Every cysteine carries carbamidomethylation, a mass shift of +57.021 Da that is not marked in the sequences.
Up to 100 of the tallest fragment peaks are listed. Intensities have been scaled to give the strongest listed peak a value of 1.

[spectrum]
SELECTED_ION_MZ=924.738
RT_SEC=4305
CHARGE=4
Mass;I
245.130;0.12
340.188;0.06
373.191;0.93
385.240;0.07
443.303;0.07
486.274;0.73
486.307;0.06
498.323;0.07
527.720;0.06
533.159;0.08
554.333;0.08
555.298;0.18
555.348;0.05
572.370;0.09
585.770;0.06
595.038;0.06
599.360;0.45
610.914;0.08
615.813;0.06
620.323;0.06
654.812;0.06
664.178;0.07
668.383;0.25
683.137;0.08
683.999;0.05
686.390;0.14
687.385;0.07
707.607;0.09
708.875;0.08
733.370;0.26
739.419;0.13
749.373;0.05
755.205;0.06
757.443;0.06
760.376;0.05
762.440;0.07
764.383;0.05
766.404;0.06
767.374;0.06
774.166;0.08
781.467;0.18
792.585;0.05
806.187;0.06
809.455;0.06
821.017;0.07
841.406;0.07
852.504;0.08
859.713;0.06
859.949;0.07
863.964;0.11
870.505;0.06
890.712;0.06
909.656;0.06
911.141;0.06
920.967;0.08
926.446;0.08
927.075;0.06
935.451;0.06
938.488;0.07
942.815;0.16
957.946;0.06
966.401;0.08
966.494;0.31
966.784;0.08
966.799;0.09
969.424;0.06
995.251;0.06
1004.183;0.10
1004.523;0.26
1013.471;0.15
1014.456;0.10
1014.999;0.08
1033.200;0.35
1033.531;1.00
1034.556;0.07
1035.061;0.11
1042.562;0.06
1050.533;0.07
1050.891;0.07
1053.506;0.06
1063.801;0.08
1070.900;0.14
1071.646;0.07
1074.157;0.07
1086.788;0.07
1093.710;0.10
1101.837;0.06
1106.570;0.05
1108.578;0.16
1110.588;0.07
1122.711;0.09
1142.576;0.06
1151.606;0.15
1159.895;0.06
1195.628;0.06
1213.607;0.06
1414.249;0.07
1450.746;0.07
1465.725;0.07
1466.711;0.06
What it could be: {"IMQLISIAPENLQHDIITSLPEILGDSQHADVGK": 0.90}
Chemical formula: C162H267N43O53S
Matched intensity: 52%
Source protein: Fanconi anemia group D2 protein (FANCD2, Q9BXW9)
Precursor neutral mass: 3694.923 Da
Ions assigned: y8 at 841.406, y10 at 1013.471, y12^2 at 620.323, y14 at 1465.725, y14^2 at 733.370, y26^3 at 942.815, y27^3 at 966.494, y28^3 at 1004.183, y29^3 at 1033.200, y30^3 at 1070.900, y31^3 at 1108.578, b2 at 245.130, b3 at 373.191, b4 at 486.274, b5 at 599.360, b6 at 686.390, b8 at 870.505, b6-18 at 668.383, b7-18 at 781.467, b8-18 at 852.504, LPE internal at 340.188, y28^3 iso1 at 1004.523, y29^3 iso1 at 1033.531

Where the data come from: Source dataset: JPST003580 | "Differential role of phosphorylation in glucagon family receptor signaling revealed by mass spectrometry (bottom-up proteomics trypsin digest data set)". This sample is of Homo sapiens origin. The sample: strain: FreeStyle 293-F; material: cells; treatment: GIP (1-42); dose: 1 µM; time: 10 min. Protein digestion was performed with trypsin.